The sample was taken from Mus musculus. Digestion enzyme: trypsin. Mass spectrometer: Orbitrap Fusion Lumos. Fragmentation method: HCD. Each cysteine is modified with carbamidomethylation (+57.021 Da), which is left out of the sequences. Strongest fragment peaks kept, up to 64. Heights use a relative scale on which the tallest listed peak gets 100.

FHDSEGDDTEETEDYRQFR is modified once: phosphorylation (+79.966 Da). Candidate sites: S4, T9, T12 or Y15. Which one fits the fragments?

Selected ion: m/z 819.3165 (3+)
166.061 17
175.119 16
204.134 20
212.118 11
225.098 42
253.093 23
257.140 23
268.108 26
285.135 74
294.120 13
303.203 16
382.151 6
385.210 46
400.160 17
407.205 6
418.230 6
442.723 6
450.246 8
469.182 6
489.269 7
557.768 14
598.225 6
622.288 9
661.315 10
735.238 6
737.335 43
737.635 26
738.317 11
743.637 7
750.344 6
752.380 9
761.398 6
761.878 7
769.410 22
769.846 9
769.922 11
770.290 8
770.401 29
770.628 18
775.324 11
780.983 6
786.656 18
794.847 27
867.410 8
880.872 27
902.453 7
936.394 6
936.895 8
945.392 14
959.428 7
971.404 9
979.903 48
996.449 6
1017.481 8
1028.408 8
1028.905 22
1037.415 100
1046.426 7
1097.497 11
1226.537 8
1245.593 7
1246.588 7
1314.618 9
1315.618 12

The site of modification is S4; the peptide is FHDS[+79.9663]EGDDTEETEDYRQFR. Putting the modification on S4 matches y11 2+ at 737.335, y12 2+ at 794.847 and y14 2+ at 880.872; putting it on T9 does not. The site that agrees with y11 2+ at 737.335, y12 2+ at 794.847 and y14 2+ at 880.872 is S4 and not T12. Compatible with y5 2+ at 385.210, y11 2+ at 737.335 and y14 2+ at 880.872: S4. Not compatible: Y15.

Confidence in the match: firm, 99%
Fragment ions:
175.119 → y1
450.246 → y3
769.410 → y5
385.210 → y5 2+
442.723 → y6 2+
557.768 → y8 2+
622.288 → y9 2+
737.335 → y11 2+
794.847 → y12 2+
880.872 → y14 2+
945.392 → y15 2+
770.290 → y18 3+
285.135 → b2
400.160 → b3
752.380 → y5-NH3
867.410 → y6-NH3
996.449 → y7-NH3
1097.497 → y8-NH3
1226.537 → y9-NH3
936.394 → y15-H2O 2+
979.903 → y16-H3PO4 2+
1037.415 → y17-H3PO4 2+
382.151 → b3-H2O
469.182 → b4-H3PO4
598.225 → b5-H3PO4
257.140 → a2
786.656 → prec-H3PO4 3+
225.098 → internal HD-CO
253.093 → internal HD
770.628 → y18 3+ isotope
936.895 → y15-H2O 2+ isotope